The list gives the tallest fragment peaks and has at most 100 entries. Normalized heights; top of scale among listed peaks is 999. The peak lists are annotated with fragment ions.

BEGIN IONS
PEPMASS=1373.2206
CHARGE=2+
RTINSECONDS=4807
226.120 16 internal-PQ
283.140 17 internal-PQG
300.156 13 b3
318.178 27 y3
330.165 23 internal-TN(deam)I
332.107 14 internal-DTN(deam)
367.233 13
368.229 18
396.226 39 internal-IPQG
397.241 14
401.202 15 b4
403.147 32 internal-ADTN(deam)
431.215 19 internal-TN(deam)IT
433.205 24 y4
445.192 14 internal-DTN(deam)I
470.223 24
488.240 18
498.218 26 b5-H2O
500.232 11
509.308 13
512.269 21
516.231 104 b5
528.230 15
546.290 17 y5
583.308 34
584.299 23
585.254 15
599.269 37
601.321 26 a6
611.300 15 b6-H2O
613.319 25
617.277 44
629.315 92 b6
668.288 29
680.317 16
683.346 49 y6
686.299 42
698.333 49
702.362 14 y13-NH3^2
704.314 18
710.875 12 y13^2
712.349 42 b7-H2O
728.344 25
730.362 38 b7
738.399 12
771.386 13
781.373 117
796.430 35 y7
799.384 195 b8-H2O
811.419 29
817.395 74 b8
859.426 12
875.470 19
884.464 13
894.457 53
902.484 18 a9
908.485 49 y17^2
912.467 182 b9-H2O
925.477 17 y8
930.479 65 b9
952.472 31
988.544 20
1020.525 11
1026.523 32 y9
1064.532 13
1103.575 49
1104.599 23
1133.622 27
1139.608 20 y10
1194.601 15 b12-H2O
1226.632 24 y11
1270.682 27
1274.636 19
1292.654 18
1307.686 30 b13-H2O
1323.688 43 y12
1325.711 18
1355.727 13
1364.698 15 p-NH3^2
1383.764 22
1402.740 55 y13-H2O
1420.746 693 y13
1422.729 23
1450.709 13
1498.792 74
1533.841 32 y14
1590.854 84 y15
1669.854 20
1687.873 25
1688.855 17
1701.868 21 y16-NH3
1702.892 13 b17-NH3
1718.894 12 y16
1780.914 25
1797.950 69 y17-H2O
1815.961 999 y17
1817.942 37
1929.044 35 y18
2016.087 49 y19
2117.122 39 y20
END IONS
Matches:
- IADTN(deam)ITSIPQGLPPSLTELHLDGNK (confident, 99%)
Modified residues: deamidation on N5 | Share of listed intensity explained: 73% | Protein match: Decorin (DCN, P07585) | Position in protein: 207-232 | Taxon: Homo sapiens | Order not fixed by the main ion series: I1-D3, G24-K26

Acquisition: The specimen is from Homo sapiens. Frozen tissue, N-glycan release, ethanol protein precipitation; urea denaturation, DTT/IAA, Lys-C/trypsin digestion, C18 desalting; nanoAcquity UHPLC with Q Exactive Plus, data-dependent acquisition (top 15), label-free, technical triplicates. Experimental condition: material: lung tissue; clinical group: adjacent non-malignant lung tissue; method: nanoLC-MS/MS, Q Exactive Plus, data-dependent, label-free. Peptides were produced with trypsin as the protease. Peptides were fragmented with HCD.